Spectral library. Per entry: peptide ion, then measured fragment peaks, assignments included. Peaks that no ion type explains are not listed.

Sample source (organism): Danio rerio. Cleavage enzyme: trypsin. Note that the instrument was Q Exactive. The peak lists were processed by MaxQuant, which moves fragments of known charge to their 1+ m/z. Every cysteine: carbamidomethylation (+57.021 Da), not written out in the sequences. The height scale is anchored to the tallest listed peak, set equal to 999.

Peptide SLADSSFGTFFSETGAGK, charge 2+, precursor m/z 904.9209
102.055 68 imm E
120.081 365 imm F
129.102 185 y1-18
130.086 77 y1-17
147.113 175 y1
173.128 999 a2
187.071 91 int(AD)
201.123 755 b2
204.135 164 y2
272.160 184 b3
274.102 94 int(ADS)
275.171 93 y3
332.193 195 y4
387.187 138 b4
433.241 288 y5
474.224 93 b5
562.282 57 y6
649.313 348 y7
796.383 299 y8
943.450 320 y9
1044.499 155 y10
1083.501 106 y11-18
1101.519 715 y11
1248.587 334 y12
1335.613 153 y13
Probability correct: 0.99